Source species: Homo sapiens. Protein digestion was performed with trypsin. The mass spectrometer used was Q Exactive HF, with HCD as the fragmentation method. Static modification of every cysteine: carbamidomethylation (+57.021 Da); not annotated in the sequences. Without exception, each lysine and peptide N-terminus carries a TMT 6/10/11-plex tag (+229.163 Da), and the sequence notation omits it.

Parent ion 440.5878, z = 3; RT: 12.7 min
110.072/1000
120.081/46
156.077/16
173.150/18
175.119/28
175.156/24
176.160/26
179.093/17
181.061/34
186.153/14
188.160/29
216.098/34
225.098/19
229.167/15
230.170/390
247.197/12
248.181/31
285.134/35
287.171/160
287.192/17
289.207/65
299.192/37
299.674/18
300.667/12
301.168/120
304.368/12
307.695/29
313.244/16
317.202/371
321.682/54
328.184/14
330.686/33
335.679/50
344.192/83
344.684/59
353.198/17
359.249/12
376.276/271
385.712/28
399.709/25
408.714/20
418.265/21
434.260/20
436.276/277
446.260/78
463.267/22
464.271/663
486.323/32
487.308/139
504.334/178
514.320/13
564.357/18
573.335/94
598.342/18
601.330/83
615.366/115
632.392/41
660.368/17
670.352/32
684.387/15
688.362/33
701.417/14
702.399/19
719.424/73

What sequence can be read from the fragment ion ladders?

For precursor m/z 440.5878 and charge 3+: neutral mass 1318.742 Da.

y series (read from the C-terminus; start 19.018, water plus a proton):
y1 376.276: +357.258 = K(+229.16)
y2 504.334: +128.058 = Q
y3 632.392: +128.058 = Q
y4 719.424: +87.032 = S
Last y ion to whole peptide (MH+): 600.32 = an unassigned stretch

Reading from the N-terminal end, the b series starts at a proton (1.007):
b1 317.202: +316.195 = S with the terminal +229.16
b2 464.271: +147.069 = F
b3 601.330: +137.059 = H
b4 688.362: +87.032 = S
MH+ less water exceeds the last b ion by 613.38, corresponding to an unassigned stretch

So the match is SFHSQQK, and its mass works out to 1318.740 Da.

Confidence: 0.99
Identified fragments: 110.072 -> H immonium | 464.271 -> b(2) | 230.170 -> cleaved tag | 317.202 -> b(1) | 436.276 -> a(2) | 376.276 -> y(1) | 504.334 -> y(2) | 487.308 -> y(2)-NH3 | 301.168 -> b(3)²⁺ | 615.366 -> y(3)-NH3 | 573.335 -> a(3) | 601.330 -> b(3) | 446.260 -> b(2)-H2O | 719.424 -> y(4) | 289.207 -> a(1) | 344.684 -> b(4)²⁺ | 335.679 -> b(4)-H2O²⁺ | 120.081 -> F immonium | 632.392 -> y(3) | 285.134 -> internal FH | 216.098 -> internal SQ | 688.362 -> b(4) | 670.352 -> b(4)-H2O | 486.323 -> y(2)-H2O | 399.709 -> b(5)-H2O²⁺ | 408.714 -> b(5)²⁺ | 702.399 -> y(4)-NH3 | 225.098 -> internal HS | 660.368 -> a(4) | 701.417 -> y(4)-H2O | 359.249 -> y(1)-NH3